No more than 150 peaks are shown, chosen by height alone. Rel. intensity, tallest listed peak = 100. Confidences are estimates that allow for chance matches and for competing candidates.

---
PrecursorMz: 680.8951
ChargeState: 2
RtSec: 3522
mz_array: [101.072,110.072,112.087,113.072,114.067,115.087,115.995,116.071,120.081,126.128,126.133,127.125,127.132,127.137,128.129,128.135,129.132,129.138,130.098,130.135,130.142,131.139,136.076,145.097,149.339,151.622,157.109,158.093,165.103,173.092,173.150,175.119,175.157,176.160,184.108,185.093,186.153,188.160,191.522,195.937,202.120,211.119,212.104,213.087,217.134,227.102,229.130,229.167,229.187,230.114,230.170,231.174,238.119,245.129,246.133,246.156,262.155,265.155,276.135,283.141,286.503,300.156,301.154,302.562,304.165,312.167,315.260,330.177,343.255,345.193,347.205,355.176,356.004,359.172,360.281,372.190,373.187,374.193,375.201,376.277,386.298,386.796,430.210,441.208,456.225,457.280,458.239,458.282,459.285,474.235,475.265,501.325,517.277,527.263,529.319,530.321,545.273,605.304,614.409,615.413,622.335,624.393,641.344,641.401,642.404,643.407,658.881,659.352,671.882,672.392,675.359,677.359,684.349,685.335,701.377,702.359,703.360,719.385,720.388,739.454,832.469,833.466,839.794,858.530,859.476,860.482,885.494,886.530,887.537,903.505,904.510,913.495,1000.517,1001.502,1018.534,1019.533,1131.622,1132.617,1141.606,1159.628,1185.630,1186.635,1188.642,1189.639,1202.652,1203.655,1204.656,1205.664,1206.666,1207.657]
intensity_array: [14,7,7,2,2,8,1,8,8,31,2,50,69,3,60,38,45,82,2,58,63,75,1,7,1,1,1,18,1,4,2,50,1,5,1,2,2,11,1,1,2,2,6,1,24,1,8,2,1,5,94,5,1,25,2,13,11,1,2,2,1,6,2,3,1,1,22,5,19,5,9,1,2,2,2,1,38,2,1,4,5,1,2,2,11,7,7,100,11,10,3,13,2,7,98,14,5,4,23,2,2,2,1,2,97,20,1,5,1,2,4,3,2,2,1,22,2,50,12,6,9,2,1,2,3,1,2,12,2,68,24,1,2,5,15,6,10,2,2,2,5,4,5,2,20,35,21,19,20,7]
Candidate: [+229.1629]-LDAIPFQTAR
Chance of being right: 99%
Mods: a TMT 6/10/11-plex tag on the N-terminus; Molecular formula: C59[13C]4H102N15[15N]O17; Precursor error: +3.2 ppm; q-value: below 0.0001; Species: Mus musculus
Fragment ions:
175.12 y1+ +R
246.16 y2+ +A
347.21 y3+ +T
475.27 y4+ +Q
622.34 y5+ +F
719.39 y6+ +P
832.47 y7+ +I
903.51 y8+ +A
1018.53 y9+ +D
343.26 b1+ +[+229.1629]-L
458.28 b2+ +D
529.32 b3+ +A
642.40 b4+ +I
739.45 b5+ +P
886.53 b6+ +F
157.11 y1-H2O+
158.09 y1-NH3+
229.13 y2-NH3+
330.18 y3-NH3+
458.24 y4-NH3+
605.30 y5-NH3+
701.38 y6-H2O+
702.36 y6-NH3+
885.49 y8-H2O+
1000.52 y9-H2O+
1001.50 y9-NH3+
624.39 b4-H2O+
315.26 a1+
501.33 a3+
614.41 a4+
858.53 a6+
145.10 internal TA-CO
173.09 internal TA
202.12 internal QT-CO
212.10 internal QT-H2O
217.13 internal PF-CO
230.11 internal QT
245.13 internal PF
276.14 internal FQ
283.14 internal QTA-H2O
300.16 internal DAI
301.15 internal QTA
373.19 internal PFQ
474.24 internal PFQT
545.27 internal PFQTA
101.07 immonium Q
112.09 immonium R-NH3
120.08 immonium F
230.17 cleaved tag
126.13 reporter ion
126.13 reporter ion
127.13 reporter ion
127.13 reporter ion
127.14 reporter ion
128.13 reporter ion
128.14 reporter ion
129.13 reporter ion
129.14 reporter ion
130.14 reporter ion
130.14 reporter ion
131.14 reporter ion
231.17 cleaved tag iso1
246.13 internal PF iso1
374.19 internal PFQ iso1
459.29 b2+ iso1
530.32 b3+ iso1
615.41 a4+ iso1
643.41 b4+ iso1
703.36 y6-NH3+ iso1
720.39 y6+ iso1
833.47 y7+ iso1
887.54 b6+ iso1
904.51 y8+ iso1
1019.53 y9+ iso1

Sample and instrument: Taxon: Mus musculus. Experimental condition: material: skeletal muscle. The protein sample was treated with trypsin for digestion. The mass spectrometer was Q Exactive HF.